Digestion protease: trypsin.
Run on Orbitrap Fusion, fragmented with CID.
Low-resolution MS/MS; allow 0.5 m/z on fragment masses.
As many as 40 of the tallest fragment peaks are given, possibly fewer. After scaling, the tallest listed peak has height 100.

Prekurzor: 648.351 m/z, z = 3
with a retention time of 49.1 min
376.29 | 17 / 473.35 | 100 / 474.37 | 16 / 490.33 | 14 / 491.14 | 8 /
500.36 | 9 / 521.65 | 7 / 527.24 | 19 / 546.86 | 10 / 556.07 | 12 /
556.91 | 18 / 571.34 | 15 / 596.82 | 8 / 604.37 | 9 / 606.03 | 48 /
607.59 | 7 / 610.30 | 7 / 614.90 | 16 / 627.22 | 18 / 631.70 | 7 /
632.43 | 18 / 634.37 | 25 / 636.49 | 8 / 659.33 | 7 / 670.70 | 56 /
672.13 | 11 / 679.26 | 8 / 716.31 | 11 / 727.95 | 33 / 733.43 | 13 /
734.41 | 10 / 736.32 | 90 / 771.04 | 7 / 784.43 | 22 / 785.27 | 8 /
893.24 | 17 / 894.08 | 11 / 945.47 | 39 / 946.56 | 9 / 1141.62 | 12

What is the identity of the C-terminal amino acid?
K (lysine).

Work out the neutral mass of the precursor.
M = (m/z − 1.00728) × 3 = 1942.031 Da.

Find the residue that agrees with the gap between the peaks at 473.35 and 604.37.
Observed difference: 131.02. Matching residue: methionine (M). Residue mass: 131.04.

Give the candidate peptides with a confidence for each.
* [TMT6plex]-GLHEAGWMVEMPK[TMT6plex] (99%)

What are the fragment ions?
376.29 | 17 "y1+" / 473.35 | 100 "y2+" / 474.37 | 16 "y2+ iso1" / 490.33 | 14 "unknown" / 491.14 | 8 "unknown" /
500.36 | 9 "unknown" / 521.65 | 7 "unknown" / 527.24 | 19 "unknown" / 546.86 | 10 "unknown" / 556.07 | 12 "unknown" /
556.91 | 18 "unknown" / 571.34 | 15 "unknown" / 596.82 | 8 "b9-H2O++" / 604.37 | 9 "y3+" / 606.03 | 48 "b9++" /
607.59 | 7 "unknown" / 610.30 | 7 "unknown" / 614.90 | 16 "unknown" / 627.22 | 18 "unknown" / 631.70 | 7 "unknown" /
632.43 | 18 "unknown" / 634.37 | 25 "unknown" / 636.49 | 8 "unknown" / 659.33 | 7 "unknown" / 670.70 | 56 "b10++" /
672.13 | 11 "unknown" / 679.26 | 8 "unknown" / 716.31 | 11 "y4-NH3+" / 727.95 | 33 "unknown" / 733.43 | 13 "y4+" /
734.41 | 10 "unknown" / 736.32 | 90 "b11++" / 771.04 | 7 "unknown" / 784.43 | 22 "b12++" / 785.27 | 8 "unknown" /
893.24 | 17 "unknown" / 894.08 | 11 "unknown" / 945.47 | 39 "unknown" / 946.56 | 9 "unknown" / 1141.62 | 12 "unknown"

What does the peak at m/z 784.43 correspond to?
The ion b12++ gives the peak at m/z 784.43; it corresponds to the first 12 residues (GLHEAGWMVEMP), charge 2+.

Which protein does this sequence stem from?
Glutamate-pyruvate aminotransferase AlaC (alaC, P77434), residues 313 to 325.

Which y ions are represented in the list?
y1, y2, y3 and y4.

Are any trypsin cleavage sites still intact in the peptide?
Missed cleavages: none.